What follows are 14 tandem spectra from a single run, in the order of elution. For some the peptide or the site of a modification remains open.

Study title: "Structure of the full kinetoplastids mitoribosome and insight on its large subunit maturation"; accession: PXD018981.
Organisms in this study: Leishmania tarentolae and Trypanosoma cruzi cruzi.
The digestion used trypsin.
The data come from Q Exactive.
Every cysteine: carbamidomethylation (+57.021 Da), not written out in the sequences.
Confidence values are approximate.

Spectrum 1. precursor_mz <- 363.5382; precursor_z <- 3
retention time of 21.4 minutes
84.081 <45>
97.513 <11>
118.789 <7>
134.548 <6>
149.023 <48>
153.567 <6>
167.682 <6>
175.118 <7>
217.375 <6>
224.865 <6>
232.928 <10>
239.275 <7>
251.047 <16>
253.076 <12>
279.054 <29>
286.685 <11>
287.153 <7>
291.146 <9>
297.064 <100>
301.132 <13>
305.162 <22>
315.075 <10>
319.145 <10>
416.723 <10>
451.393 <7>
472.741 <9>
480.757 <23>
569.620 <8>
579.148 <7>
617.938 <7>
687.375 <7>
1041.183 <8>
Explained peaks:
175.118: y1+
286.685: y5++
416.723: y7++
480.757: y8++
84.081: imm K-NH3
Candidate sequences:
1. KQMEGIARR (prob. 75%)
2. something else (prob. 25%)
Observed mass: 1087.593 Da

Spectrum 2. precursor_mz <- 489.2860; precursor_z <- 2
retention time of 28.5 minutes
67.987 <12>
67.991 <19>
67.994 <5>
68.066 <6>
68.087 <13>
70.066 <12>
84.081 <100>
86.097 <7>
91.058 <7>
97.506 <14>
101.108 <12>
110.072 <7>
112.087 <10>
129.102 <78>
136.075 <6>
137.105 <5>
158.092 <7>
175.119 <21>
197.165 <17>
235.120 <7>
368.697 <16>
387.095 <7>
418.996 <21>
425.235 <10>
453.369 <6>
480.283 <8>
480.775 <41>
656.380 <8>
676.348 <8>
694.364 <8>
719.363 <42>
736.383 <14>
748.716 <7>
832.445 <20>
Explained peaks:
175.119: y1+
736.383: y6+
368.697: y6++
425.235: y7++
656.380: b6+
158.092: y1-NH3+
719.363: y6-NH3+
832.445: y7-NH3+
101.108: a1+
480.283: prec-H2O++
480.775: prec-NH3++
84.081: imm K-NH3
86.097: imm L/I
112.087: imm R-NH3
Candidate sequences:
1. KLSGNRFR (prob. 85%)
2. something else (prob. 15%)
Modified residues: none; Precursor mass error: +0.8 ppm; Observed mass: 976.557 Da; Order not fixed by the main ion series: S3-R6

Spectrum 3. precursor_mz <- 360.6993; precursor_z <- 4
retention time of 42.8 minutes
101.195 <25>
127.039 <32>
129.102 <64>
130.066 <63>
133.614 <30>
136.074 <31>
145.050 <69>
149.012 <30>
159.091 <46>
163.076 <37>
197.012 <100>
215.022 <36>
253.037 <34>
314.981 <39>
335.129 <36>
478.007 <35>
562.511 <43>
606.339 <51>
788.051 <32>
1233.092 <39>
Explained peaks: no ion series assigned
Candidate sequences: not identified
Observed mass: 1438.768 Da

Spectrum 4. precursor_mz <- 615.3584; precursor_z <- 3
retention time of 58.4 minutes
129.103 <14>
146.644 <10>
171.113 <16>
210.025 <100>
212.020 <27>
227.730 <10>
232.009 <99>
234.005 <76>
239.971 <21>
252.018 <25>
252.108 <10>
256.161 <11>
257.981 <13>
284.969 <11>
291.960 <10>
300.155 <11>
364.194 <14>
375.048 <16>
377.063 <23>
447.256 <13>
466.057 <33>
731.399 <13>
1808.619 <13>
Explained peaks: no ion series assigned
Candidate sequences: no confident match
Observed mass: 1843.053 Da

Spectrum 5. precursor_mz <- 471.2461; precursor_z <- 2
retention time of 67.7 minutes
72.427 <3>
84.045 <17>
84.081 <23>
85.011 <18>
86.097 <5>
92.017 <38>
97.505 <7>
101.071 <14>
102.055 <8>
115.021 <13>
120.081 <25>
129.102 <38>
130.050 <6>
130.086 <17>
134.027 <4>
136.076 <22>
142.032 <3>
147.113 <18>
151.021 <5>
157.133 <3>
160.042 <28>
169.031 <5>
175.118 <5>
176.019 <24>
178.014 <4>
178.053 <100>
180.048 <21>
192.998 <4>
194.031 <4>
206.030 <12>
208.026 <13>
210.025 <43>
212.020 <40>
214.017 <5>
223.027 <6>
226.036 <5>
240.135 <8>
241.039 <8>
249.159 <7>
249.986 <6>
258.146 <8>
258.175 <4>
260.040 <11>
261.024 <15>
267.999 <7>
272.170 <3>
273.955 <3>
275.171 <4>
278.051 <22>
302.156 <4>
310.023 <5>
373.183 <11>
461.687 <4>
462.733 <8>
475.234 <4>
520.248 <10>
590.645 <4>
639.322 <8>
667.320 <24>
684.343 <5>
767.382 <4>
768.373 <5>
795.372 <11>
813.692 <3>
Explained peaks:
147.113: y1+
275.171: y2+
130.050: b1+
373.183: b3+
520.248: b4+
667.320: b5+
795.372: b6+
129.102: y1-H2O+
130.086: y1-NH3+
258.146: y2-NH3+
102.055: a1+
639.322: a5+
767.382: a6+
462.733: prec-NH3++
84.045: imm Q-NH3
84.081: imm K-NH3
101.071: imm Q
120.081: imm F
Candidate sequences:
1. [Acetyl]-SSRFFQK (prob. 70%)
2. something else (prob. 30%)
Observed mass: 940.478 Da

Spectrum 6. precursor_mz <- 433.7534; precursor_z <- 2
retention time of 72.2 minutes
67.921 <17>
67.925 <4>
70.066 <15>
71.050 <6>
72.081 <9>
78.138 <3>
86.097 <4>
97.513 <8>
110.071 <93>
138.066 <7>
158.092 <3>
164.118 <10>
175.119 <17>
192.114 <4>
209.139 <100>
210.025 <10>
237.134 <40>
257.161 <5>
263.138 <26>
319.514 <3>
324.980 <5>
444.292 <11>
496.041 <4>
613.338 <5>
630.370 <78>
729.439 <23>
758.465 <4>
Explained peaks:
175.119: y1+
444.292: y4+
630.370: y5+
729.439: y6+
237.134: b2+
158.092: y1-NH3+
257.161: y2-NH3+
613.338: y5-NH3+
209.139: a2+
72.081: imm V
86.097: imm L/I
110.071: imm H
Candidate sequences:
1. HVWGLVR (prob. 85%)
2. something else (prob. 15%)
Modified residues: none; Precursor mass error: -0.0 ppm; Observed mass: 865.492 Da; Order not fixed by the main ion series: G4-V6

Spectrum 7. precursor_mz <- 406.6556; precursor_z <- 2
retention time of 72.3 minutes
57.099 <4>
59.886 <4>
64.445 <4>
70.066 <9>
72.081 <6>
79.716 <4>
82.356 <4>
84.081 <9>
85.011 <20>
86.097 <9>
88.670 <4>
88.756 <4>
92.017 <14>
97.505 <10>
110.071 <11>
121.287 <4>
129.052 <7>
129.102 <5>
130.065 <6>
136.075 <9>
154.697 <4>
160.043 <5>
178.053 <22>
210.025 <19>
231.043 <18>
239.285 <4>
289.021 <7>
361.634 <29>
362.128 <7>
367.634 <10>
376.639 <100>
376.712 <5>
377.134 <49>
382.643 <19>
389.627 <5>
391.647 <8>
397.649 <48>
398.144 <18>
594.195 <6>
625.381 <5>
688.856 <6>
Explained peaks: no ion series assigned
Candidate sequences: unidentified
Observed mass: 811.297 Da

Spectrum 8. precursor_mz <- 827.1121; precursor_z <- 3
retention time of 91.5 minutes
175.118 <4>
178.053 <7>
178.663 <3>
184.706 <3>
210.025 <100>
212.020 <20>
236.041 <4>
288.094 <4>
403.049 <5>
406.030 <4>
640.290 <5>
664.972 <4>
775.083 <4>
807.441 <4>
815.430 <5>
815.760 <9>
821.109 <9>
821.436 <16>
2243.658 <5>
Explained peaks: no ion series assigned
Candidate sequences: unidentified
Observed mass: 2478.314 Da

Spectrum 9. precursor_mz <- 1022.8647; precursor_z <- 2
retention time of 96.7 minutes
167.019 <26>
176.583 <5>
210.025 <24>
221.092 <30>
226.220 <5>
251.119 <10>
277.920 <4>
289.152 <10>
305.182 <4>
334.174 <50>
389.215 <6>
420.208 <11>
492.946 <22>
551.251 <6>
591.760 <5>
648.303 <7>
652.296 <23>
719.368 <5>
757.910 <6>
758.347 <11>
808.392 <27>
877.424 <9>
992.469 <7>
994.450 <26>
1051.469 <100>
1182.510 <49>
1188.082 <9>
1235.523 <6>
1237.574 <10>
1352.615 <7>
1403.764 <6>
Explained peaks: no ion series assigned
Candidate sequences: unidentified
Observed mass: 2043.715 Da

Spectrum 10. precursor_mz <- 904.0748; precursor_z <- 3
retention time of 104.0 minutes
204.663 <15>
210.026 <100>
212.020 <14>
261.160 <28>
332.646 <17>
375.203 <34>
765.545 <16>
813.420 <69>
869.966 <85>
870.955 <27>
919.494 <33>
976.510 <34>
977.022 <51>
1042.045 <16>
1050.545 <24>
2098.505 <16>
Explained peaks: no ion series assigned
Candidate sequences: not identified
Observed mass: 2709.203 Da

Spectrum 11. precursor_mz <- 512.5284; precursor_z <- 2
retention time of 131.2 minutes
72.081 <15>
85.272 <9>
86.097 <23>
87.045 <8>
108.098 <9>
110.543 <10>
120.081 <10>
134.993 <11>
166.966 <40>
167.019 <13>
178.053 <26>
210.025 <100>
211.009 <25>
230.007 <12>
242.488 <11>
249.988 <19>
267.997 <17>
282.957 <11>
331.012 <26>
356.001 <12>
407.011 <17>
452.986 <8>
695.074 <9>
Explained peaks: no ion series assigned
Candidate sequences: no confident match
Observed mass: 1023.042 Da

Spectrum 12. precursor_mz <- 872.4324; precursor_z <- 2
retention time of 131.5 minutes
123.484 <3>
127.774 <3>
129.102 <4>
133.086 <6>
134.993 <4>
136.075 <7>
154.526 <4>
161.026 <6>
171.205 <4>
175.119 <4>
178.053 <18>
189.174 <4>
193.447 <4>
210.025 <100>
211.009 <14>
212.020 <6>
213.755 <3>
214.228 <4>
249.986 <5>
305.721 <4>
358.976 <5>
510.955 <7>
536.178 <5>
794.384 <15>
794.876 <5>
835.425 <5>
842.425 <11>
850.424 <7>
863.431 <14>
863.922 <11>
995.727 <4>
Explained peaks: no ion series assigned
Candidate sequences: unknown
Observed mass: 1742.850 Da

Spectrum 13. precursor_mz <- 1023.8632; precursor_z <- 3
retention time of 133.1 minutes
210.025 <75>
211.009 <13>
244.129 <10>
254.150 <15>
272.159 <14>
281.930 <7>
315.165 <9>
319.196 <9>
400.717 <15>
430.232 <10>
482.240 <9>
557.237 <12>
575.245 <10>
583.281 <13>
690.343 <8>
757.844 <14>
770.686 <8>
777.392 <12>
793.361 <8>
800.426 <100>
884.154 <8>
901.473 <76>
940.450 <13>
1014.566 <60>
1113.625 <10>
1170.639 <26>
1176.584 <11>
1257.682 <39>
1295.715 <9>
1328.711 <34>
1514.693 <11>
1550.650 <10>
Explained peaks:
319.196: y3+
800.426: y7+
400.717: y7++
901.473: y8+
1014.566: y9+
1113.625: y10+
1170.639: y11+
1257.682: y12+
1328.711: y13+
272.159: b3+
430.232: y4-NH3+
254.150: b3-H2O+
244.129: internal SGV
315.165: internal VASG
583.281: internal PQQQT
Candidate sequences:
1. ISAM[Oxidation]GDLFNKYSGELVASGVITPQQQTAK (prob. 90%)
Modified residues: oxidation on M4; Precursor mass error: +6.2 ppm; Organism: Trypanosoma cruzi; Observed mass: 3068.568 Da; Order not fixed by the main ion series: I1-A3, M4-V16, P23-Q26, T27-K29

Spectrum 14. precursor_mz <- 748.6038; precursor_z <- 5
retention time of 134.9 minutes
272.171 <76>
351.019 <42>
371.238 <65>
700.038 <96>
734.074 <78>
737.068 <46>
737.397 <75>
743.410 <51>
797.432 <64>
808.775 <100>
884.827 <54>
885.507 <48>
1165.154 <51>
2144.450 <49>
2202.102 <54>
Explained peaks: no ion series assigned
Candidate sequences: no confident match
Observed mass: 3737.983 Da